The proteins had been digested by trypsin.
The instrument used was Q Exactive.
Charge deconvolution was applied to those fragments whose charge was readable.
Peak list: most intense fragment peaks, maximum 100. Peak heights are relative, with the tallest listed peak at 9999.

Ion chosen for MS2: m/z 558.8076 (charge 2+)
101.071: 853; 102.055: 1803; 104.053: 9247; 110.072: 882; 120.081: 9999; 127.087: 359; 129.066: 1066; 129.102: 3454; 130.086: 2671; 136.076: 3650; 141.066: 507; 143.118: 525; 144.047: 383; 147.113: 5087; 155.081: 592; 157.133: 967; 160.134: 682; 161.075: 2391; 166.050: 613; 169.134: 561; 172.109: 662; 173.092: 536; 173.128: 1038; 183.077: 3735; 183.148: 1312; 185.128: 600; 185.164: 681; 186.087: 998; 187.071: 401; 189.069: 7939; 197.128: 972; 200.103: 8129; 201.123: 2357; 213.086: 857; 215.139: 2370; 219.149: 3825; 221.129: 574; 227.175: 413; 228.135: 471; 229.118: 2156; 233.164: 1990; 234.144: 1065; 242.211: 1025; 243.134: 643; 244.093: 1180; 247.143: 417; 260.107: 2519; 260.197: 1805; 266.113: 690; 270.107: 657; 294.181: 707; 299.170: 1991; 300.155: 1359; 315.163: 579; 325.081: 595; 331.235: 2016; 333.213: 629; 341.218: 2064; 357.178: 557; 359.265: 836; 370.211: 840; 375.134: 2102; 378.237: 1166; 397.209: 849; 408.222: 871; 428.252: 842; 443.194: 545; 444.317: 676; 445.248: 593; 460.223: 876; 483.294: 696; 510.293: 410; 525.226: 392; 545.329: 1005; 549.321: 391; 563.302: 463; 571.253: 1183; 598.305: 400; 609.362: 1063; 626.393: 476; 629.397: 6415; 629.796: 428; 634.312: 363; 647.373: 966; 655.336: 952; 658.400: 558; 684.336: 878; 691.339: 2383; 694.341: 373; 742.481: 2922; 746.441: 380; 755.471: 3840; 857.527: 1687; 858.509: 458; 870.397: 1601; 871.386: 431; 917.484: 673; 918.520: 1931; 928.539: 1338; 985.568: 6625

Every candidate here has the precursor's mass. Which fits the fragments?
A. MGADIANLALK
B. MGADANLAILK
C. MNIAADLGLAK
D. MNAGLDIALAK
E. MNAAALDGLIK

Answer A: MGADIANLALK.

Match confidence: 0.99
Peak labels: 104.053 = M immonium, 189.069 = b2, 985.568 = y10, 629.397 = y6, 147.113 = y1, 129.102 = y1-H2O, 742.481 = y7, 130.086 = y1-NH3, 260.107 = b3, 161.075 = a2, 375.134 = b4, 331.235 = y3, 299.170 = int(IAN), 260.197 = y2, 300.155 = int(ADI), 928.539 = y9, 244.093 = int(GAD), 370.211 = int(ANLA), 444.317 = y4, 357.178 = int(GADI)